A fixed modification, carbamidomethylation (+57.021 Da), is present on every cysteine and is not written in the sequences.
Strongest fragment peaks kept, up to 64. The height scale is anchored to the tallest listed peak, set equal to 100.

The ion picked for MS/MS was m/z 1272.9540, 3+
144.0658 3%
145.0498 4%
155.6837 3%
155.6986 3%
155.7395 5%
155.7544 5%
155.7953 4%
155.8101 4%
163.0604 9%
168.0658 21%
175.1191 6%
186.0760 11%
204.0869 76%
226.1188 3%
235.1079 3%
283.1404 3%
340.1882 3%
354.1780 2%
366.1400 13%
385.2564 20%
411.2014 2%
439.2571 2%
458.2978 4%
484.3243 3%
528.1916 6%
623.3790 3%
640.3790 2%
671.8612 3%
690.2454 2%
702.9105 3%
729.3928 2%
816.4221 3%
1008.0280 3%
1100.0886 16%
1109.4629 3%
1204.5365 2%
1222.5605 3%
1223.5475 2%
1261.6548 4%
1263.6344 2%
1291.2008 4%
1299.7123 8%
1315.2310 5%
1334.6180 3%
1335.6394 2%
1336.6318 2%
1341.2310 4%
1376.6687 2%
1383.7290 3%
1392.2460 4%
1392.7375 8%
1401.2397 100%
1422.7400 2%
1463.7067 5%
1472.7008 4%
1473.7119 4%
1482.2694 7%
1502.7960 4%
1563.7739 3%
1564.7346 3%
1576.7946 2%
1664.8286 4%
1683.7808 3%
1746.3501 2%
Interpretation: GDVVRIPSGVTNFITNTN[Glycan:HexNAc2Hex5]QTVPLR at M+2 0.90
Calculated mass: 3813.8154 Da
Measured neutral mass: 3815.840 Da (M+2 peak)
Order taken from the database: G1-I6, P7-F13, I14-T20, P22-L23
Annotation: HexNAc fragment = 144.0658; HexNAc-2H2O = 168.0658; y1 = 175.1191; HexNAc-H2O = 186.0760; HexNAc = 204.0869; HexHexNAc = 366.1400; y3 = 385.2564; y4 = 484.3243; Hex2HexNAc = 528.1916; b6 = 640.3790; b13^2+ = 671.8612; Y0^2+ = 1299.7123; Y1^2+ = 1401.2397; Y2^2+ = 1502.7960; Y4^2+ = 1664.8286

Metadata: The specimen is from Arabidopsis thaliana. The study follows total protein levels in Arabidopsis seeds at five physiological stages of germination: dry seed and 6, 26, 48 and 72 hours after imbibition, each in three biological replicates. The proteome was compared with total and polysome-associated mRNA from the same extracts to test whether changes in polysome association precede changes in protein abundance. Conditions of this sample: strain: Columbia-0; material: germinating seeds; genotype: wild type; extract: total protein, chloroform/methanol precipitation, tryptic digest. Digestion protease: trypsin. Spectra were recorded on Q Exactive HF using HCD fragmentation.